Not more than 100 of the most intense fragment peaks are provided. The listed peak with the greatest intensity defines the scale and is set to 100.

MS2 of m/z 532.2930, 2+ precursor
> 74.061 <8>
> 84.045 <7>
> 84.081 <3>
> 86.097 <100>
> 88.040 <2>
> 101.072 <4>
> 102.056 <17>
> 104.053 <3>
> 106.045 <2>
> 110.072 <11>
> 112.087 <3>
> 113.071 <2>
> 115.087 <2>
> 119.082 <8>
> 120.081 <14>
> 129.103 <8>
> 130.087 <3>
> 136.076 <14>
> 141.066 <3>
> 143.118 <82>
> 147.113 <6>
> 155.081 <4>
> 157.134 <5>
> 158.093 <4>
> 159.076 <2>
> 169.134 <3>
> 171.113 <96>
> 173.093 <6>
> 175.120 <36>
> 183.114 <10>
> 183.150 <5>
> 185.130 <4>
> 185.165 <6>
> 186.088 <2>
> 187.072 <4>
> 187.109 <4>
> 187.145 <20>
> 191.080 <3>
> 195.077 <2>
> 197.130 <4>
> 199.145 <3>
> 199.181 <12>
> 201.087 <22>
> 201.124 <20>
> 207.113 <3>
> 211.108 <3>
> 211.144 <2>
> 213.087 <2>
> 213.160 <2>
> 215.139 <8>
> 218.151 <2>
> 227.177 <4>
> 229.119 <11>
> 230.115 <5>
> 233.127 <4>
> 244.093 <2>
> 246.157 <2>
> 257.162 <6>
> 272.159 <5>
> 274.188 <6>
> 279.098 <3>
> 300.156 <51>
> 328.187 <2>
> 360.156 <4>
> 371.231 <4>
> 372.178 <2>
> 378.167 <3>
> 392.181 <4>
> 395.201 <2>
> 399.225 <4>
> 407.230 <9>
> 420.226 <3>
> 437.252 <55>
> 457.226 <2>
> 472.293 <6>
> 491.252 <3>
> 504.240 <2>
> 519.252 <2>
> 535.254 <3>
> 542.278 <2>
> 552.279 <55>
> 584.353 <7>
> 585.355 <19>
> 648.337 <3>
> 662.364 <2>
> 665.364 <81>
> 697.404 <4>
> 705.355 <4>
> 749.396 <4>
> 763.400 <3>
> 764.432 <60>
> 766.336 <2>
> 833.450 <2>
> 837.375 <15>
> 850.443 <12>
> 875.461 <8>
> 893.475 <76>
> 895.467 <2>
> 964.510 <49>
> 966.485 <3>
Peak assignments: 175.120 y1 +R, 274.188 y2 +V, 437.252 y3 +Y, 552.279 y4 +D, 665.364 y5 +I, 764.432 y6 +V, 893.475 y7 +E, 964.510 y8 +A, 171.113 b2 +VA, 300.156 b3 +E, 399.225 b4 +V, 158.093 y1-NH3, 257.162 y2-NH3, 420.226 y3-NH3, 535.254 y4-NH3, 648.337 y5-NH3, 875.461 y7-H2O, 143.118 a2, 272.159 a3, 371.231 a4, 173.093 int. AE-CO, 185.165 int. VI-CO, 201.087 int. AE, 201.124 int. EV-CO, 211.108 int. EV-H2O, 213.160 int. VI, 229.119 int. EV, 279.098 int. DY, 328.187 int. VID, 378.167 int. DYV, 392.181 int. IDY, 491.252 int. VIDY, 84.045 E-H2O immonium, 86.097 L/I immonium, 88.040 D immonium, 102.056 E immonium, 112.087 R-NH3 immonium, 136.076 Y immonium
ID: VAEVIDYVR
ID confidence: confident
Alternative assignments: n/a
Modified residues: none | Theoretical neutral mass: 1062.5710 Da | Precursor mass error: +0.5 ppm | Matched intensity: 75% | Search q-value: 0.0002 | Organism: Streptomyces rimosus | Precursor neutral mass: 1062.571 Da

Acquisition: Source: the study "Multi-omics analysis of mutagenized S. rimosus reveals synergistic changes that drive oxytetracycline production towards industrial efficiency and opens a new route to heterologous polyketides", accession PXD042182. The sample under study is from Streptomyces rimosus subsp. rimosus. Conditions of this sample: material: cells. Peptides were generated by digestion with trypsin. What were the spectra measured on? Q Exactive HF. The software merged each recognised isotope cluster into one peak at charge 1.